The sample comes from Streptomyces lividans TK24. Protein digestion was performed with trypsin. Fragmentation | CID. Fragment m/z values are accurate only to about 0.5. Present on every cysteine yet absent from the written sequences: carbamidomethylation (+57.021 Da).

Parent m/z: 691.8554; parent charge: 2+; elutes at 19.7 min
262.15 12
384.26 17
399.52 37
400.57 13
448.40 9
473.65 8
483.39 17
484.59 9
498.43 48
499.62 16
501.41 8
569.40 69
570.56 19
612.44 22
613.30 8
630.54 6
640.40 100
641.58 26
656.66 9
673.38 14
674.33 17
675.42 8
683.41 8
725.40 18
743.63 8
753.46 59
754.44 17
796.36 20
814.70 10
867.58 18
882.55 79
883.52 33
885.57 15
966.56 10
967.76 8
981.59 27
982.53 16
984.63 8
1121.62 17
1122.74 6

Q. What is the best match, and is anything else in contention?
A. GTGGEVELAAVHSR - confident

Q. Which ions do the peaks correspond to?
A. y2+ (262.15), y4+ (498.43), y5+ (569.40), y6+ (640.40), y7+ (753.46), y8+ (882.55), y9+ (981.59), b6+ (501.41), b10+ (885.57), b11+ (984.63), b12+ (1121.62), b5-H2O+ (384.26), b6-H2O+ (483.39), b8-H2O+ (725.40), b9-H2O+ (796.36), b10-H2O+ (867.58), b11-H2O+ (966.56), y4+ M+1 (499.62), y5+ M+1 (570.56), y6+ M+1 (641.58), y7+ M+1 (754.44), y8+ M+1 (883.52), y9+ M+1 (982.53), b12+ M+1 (1122.74)